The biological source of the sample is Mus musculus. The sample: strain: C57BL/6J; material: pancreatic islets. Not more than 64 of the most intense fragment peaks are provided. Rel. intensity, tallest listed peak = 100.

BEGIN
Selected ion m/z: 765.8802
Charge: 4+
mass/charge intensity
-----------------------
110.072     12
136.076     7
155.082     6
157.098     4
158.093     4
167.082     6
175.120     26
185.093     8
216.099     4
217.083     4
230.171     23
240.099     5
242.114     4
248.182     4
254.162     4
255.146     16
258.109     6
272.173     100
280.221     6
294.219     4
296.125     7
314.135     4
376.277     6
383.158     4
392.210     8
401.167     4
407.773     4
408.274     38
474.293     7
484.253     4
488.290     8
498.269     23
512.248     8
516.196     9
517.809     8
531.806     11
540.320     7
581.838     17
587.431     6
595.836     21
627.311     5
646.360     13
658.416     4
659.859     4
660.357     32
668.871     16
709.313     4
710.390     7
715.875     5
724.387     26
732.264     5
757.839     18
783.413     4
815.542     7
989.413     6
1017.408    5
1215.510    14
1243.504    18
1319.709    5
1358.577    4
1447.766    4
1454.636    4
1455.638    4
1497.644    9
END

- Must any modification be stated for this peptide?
  Yes, this peptide carries a TMT 6/10/11-plex tag on the N-terminus, a TMT 6/10/11-plex tag on K1, deamidation on N3, carbamidomethylation on C4 and carbamidomethylation on C15.

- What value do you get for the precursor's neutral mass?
  Neutral mass: 3059.492 Da; formula: (m/z − 1.00728) × 4.

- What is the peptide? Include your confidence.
  1. [+229.1629]-K[+229.1629]LN[+0.9840]C[+57.0215]SQEQVPGSSQC[+57.0215]DREPEPR: almost certain

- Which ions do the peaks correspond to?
  int PG at 155.082 | y1-NH3 at 158.093 | y1 at 175.120 | int SQ at 216.099 | tag ion at 230.171 | int QE-H2O at 240.099 | int PGS at 242.114 | y2-H2O at 254.162 | y2-NH3 at 255.146 | int QE at 258.109 | y2 at 272.173 | b1^2 at 294.219 | y6^2 at 392.210 | b3^2 at 408.274 | b4^2 at 488.290 | y4 at 498.269 | int REPE at 512.248 | b5^2 at 531.806 | b1 at 587.431 | b6^2 at 595.836 | y5 at 627.311 | b7^2 at 660.357 | y12^2 at 709.313 | b8-NH3^2 at 715.875 | b8^2 at 724.387 | y13^2 at 757.839 | y6 at 783.413 | b3 at 815.542 | b7 at 1319.709 | b8 at 1447.766 | y13-NH3 at 1497.644

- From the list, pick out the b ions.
  b1, b3, b4, b5, b6, b7 and b8.